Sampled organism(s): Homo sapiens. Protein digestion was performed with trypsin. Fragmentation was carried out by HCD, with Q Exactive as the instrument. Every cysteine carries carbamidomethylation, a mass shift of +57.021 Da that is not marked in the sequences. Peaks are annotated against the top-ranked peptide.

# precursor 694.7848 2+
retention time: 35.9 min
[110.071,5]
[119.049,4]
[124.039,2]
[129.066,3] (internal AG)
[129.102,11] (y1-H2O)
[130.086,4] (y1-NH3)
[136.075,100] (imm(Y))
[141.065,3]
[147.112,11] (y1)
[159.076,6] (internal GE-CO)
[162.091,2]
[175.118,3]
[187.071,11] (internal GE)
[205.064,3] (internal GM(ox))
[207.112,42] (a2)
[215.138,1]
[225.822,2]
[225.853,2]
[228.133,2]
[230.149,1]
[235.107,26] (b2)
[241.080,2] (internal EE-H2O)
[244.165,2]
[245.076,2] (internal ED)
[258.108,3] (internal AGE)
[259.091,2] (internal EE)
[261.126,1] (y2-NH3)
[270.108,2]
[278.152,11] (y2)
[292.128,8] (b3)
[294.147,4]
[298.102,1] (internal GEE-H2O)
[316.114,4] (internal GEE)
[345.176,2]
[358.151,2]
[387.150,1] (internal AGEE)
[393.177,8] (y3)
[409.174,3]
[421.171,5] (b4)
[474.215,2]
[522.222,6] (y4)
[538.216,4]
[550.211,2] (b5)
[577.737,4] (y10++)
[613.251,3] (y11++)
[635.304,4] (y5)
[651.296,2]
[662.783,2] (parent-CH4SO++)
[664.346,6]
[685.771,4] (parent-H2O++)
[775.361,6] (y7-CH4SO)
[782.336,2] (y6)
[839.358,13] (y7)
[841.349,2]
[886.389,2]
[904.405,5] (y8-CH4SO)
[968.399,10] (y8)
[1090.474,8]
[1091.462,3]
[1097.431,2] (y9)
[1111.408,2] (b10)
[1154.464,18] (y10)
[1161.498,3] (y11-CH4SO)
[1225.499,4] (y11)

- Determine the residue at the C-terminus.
  It is lysine (K).

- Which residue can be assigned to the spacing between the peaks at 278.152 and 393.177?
  That is a gap of 115.025, so it matches aspartate (D) (residue mass 115.027).

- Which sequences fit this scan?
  {"YAGEEGM(ox)IEDMK": "95%"}

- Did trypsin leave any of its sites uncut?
  Zero.

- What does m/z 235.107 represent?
  Ion: b2. m/z: 235.107. Corresponds to the first 2 residues (YA), charge 1+.

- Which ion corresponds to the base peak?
  m/z 136.075 is imm(Y): the immonium ion of tyrosine.

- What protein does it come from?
  Protein polybromo-1 (PBRM1, Q86U86), residues 580 to 591.